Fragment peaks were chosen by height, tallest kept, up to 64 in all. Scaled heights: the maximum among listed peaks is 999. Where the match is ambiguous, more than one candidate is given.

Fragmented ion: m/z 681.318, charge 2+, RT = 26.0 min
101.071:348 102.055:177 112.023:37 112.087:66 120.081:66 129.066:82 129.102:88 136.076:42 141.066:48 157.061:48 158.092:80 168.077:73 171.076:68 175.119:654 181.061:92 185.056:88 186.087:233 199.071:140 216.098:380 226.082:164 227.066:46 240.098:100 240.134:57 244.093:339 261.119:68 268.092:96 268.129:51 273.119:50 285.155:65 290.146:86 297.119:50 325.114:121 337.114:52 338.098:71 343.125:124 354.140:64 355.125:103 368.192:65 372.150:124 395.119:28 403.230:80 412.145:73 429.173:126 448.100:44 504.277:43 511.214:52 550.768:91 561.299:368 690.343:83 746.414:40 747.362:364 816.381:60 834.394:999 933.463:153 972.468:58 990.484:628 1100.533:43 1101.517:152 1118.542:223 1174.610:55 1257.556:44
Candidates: {"NEQGVSGEGTLDR": "firm, 99%"}
Mods: none
Chemical formula: C53H88N18O24
Calculated monoisotopic mass: 1360.6219 Da
Intensity explained: 77%
Protein: Uncharacterized protein (Synpcc7942_0422, Q31R65)
Neutral mass: 1360.621 Da
Residues whose order the peaks leave open: N1-E2
Peak identities: 175.119 y1+; 290.146 y2+; 403.230 y3+; 504.277 y4+; 561.299 y5+; 690.343 y6+; 747.362 y7+; 834.394 y8+; 933.463 y9+; 990.484 y10+; 1118.542 y11+; 244.093 b2+; 372.150 b3+; 429.173 b4+; 158.092 y1-NH3+; 273.119 y2-NH3+; 816.381 y8-H2O+; 972.468 y10-H2O+; 1100.533 y11-H2O+; 1101.517 y11-NH3+; 550.768 y11-H2O++; 226.082 b2-H2O+; 227.066 b2-NH3+; 354.140 b3-H2O+; 355.125 b3-NH3+; 412.145 b4-NH3+; 511.214 b5-NH3+; 216.098 a2+; 186.087 internal QG; 285.155 internal QGV; 101.071 immonium Q; 102.055 immonium E; 112.087 immonium R-NH3

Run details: The sample originates from Synechococcus elongatus PCC 7942 = FACHB-805. Sample details: strain: PCC 7942; material: isolated thylakoid membranes; genotype: wild type; medium: BG11; treatment: growth light (40 µmol photons m-2 s-1); time: 14 days. Proteins were proteolysed with trypsin. Spectra were acquired on Q Exactive.